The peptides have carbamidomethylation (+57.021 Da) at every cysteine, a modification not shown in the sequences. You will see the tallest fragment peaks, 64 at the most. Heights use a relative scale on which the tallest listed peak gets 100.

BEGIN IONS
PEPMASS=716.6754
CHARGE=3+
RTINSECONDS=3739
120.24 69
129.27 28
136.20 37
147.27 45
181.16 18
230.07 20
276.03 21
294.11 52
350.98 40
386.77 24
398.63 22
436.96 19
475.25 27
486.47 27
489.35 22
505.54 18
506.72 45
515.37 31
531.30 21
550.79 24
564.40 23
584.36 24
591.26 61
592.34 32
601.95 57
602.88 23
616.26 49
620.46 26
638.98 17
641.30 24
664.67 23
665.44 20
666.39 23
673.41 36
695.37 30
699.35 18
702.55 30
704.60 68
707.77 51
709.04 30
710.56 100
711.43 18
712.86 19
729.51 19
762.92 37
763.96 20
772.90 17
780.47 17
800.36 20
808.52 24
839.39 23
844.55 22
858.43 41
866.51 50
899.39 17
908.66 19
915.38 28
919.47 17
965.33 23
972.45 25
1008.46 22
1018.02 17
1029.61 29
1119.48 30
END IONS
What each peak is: 120.24 F immonium; 136.20 Y immonium; 147.27 y1; 294.11 y2; 515.37 y8²⁺; 591.26 y5; 616.26 b6; 710.56 y12²⁺; 729.51 b7; 800.36 b8; 866.51 y7; 915.38 b9; 972.45 b10; 1029.61 y8; 1119.48 b11
Likeliest peptide: GTREGDLADGFYM(ox)QPTVFK
Confidence in the match: almost certain
Other candidates: n/a
PTMs: oxidation on M13 | Explained intensity: 33% | Bond coverage: 10 of 18 | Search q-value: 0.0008 | Species: Methylorubrum extorquens | Precursor neutral mass: 2147.004 Da | Stretches of unproven order: G1-D6, M13-Q14, P15-V17

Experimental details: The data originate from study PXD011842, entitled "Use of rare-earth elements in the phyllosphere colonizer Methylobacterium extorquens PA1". Biological source: Methylorubrum extorquens PA1. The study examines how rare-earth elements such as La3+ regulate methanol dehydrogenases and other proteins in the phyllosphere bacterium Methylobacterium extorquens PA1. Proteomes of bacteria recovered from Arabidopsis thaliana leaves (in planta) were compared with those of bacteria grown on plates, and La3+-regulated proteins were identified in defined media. Experimental condition: strain: PA1; material: bacterial cells; setting: in planta (Arabidopsis thaliana phyllosphere). Peptides were produced with trypsin as the protease. Fragmentation: HCD; instrument: Orbitrap Fusion. The fragment scans are low resolution (about ±0.5 m/z).